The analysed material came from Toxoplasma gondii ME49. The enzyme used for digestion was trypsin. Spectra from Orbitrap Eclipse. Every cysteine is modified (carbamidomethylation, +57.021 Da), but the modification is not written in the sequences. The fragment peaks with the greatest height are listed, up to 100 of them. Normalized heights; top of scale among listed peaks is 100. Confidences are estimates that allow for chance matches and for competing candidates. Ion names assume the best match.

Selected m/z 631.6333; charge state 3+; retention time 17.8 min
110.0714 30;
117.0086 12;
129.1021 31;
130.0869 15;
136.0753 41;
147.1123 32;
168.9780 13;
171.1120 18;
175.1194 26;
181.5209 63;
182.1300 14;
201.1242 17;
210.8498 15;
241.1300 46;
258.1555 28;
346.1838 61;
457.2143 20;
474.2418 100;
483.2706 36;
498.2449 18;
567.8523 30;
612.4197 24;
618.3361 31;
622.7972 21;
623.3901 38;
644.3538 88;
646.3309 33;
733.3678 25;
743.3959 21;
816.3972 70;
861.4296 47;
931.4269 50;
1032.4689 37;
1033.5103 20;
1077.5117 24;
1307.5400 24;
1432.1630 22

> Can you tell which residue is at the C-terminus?
R, that is, arginine.

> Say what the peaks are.
175.12  y1
346.18  y3
474.24  y4
644.35  y6
816.40  y8
931.43  y9
1032.47  y10
258.16  b2
483.27  b4
646.33  b5
733.37  b6
861.43  b7
1077.51  b9
457.21  y4-NH3
241.13  b2-NH3
618.34  a5
171.11  GL internal
136.08  imm Y

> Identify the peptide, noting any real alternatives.
TRPQYSQTDGDGLQGNR 99%

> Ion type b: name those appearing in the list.
b2, b4, b5, b6, b7 and b9.

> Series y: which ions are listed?
y1, y3, y4, y6, y8, y9 and y10.

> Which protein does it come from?
FMP27 C-terminal domain-containing protein (TGME49_208830, A0A125YUV5), residues 143 to 159.

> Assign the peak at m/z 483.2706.
Peak m/z 483.2706 -> b4: the first 4 residues (TRPQ), charge 1+.